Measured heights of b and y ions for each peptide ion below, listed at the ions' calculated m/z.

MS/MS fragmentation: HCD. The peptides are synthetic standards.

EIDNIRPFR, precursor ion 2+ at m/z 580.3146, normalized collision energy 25
175.119	25	y1
243.134	6	b2
401.738	100	y6 2+
419.240	22	y3
459.251	5	y7 2+
515.793	43	y8 2+
741.389	16	b6
917.495	6	y7
985.510	13	b8

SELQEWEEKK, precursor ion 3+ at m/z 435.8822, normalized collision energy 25
138.108	2	y2 2+
147.113	15	y1
202.629	1	y3 2+
217.082	36	b2
267.150	1	y4 2+
275.208	8	y2
330.166	2	b3
360.190	4	y5 2+
404.250	4	y3
424.711	3	y6 2+
458.225	1	b4
488.740	17	y7 2+
533.293	7	y4
545.282	100	y8 2+
580.267	1	b9 2+
587.267	1	b5
609.804	12	y9 2+
719.372	7	y5
773.346	1	b6
848.415	14	y6
976.473	2	y7

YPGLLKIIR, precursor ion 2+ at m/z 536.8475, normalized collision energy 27
175.119	6	y1
261.123	8	b2
288.203	4	y2
318.145	5	b3
401.287	3	y3
406.789	16	y7 2+
431.229	6	b4
455.316	100	y8 2+
529.382	15	y4
544.313	3	b5
642.466	17	y5
755.550	3	y6
812.572	29	y7
898.576	3	b8
909.624	6	y8

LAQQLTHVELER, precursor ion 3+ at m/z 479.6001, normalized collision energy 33
175.119	73	y1
185.128	71	b2
304.162	9	y2
313.187	8	b3
391.711	47	y6 2+
417.246	27	y3
441.246	10	b4
442.235	46	y7 2+
498.777	35	y8 2+
546.288	56	y4
562.807	28	y9 2+
626.836	36	y10 2+
645.357	61	y5
662.354	100	y11 2+
782.416	39	y6
883.463	47	y7
996.547	24	y8

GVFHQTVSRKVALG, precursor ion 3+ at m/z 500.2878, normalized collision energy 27
157.097	22	b2
189.123	45	y2
335.669	3	b6 2+
441.224	3	b4
465.790	6	y9 2+
529.819	28	y10 2+
569.283	4	b5
570.817	8	b10 2+
598.349	74	y11 2+
620.352	15	b11 2+
655.870	27	b12 2+
671.883	100	y12 2+
712.412	5	b13 2+
730.457	2	y7
930.573	4	y9
1058.632	6	y10

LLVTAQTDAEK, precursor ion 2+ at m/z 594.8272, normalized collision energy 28
147.113	2	y1
227.175	100	b2
276.155	1	y2
326.244	13	b3
346.167	1	y6 2+
347.193	4	y3
381.685	1	y7 2+
427.292	5	b4
432.209	3	y8 2+
462.219	3	y4
481.743	14	y9 2+
498.329	2	b5
538.285	2	y10 2+
563.267	7	y5
626.387	1	b6
691.326	11	y6
727.435	1	b7
762.363	23	y7
842.462	1	b8
863.411	56	y8
962.479	53	y9
1075.563	4	y10

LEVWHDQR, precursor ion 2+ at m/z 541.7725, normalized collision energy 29
175.119	7	y1
243.134	98	b2
278.135	15	y4 2+
303.178	100	y2
342.202	22	b3
371.175	34	y5 2+
418.204	21	y3
420.709	48	y6 2+
485.230	22	y7 2+
528.282	5	b4
555.263	70	y4
665.341	4	b5
741.343	83	y5
780.367	30	b6
840.411	53	y6
908.426	1	b7
969.454	14	y7

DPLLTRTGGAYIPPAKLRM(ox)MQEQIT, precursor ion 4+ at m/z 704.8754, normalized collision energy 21
120.066	19	y1
213.087	10	b2
233.150	7	y2
326.171	26	b3
348.706	2	b6 2+
399.229	2	b7 2+
439.255	16	b4
491.769	13	b10 2+
520.274	16	y13 3+
540.303	3	b5
573.301	26	b11 2+
612.323	2	y15 3+
629.843	33	b12 2+
647.336	17	y10 2+
731.381	5	y12 2+
733.731	4	b20 3+
779.908	100	y13 2+
793.415	72	y21 3+
819.431	3	b22 3+
831.110	59	y22 3+
836.450	12	y14 2+
862.117	31	b23 3+
868.805	29	y23 3+
899.812	19	b24 3+
917.981	4	y15 2+
982.532	10	b10
1145.595	11	b11
1258.679	3	b12

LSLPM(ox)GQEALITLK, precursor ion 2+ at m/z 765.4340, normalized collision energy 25
147.113	1	y1
201.123	2	b2
260.197	1	y2
314.207	1	b3
361.245	4	y3
411.260	1	b4
474.329	2	y4
558.296	1	b5
560.308	1	y10 2+
587.413	1	y5
608.834	100	y11 2+
658.450	1	y6
665.376	16	y12 2+
708.892	1	y13 2+
787.492	1	y7
872.418	1	b8
915.551	1	y8
943.455	1	b9
972.572	4	y9
1056.539	1	b10
1119.608	2	y10
1169.623	1	b11
1216.661	14	y11
1270.671	1	b12
1329.745	1	y12

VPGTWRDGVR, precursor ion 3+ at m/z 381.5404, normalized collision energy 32
175.119	26	y1
197.128	4	b2
274.187	2	y2
301.672	1	y5 2+
331.209	25	y3
394.712	5	y6 2+
435.217	2	b8 2+
445.236	12	y7 2+
446.236	7	y4
473.746	100	y8 2+
522.273	64	y9 2+
869.426	3	b8

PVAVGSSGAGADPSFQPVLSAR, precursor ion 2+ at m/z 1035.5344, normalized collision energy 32
175.119	7	y1
197.128	36	b2
246.156	4	y2
268.166	80	b3
333.188	13	y3
367.234	16	b4
424.255	5	b5
446.272	9	y4
511.287	3	b6
545.341	2	y5
598.320	2	b7
642.393	34	y6
655.341	2	b8
708.367	2	y14 2+
726.378	3	b9
770.452	9	y7
783.400	1	b10
854.437	2	b11
917.520	4	y8
969.464	7	b12
1004.552	2	y9
1101.605	100	y10
1153.548	1	b14
1216.632	10	y11
1287.669	4	y12
1344.691	14	y13
1415.728	4	y14
1428.675	1	b16
1472.749	8	y15
1559.781	6	y16
1646.813	4	y17
1703.835	12	y18
1802.903	2	y19
1873.940	1	y20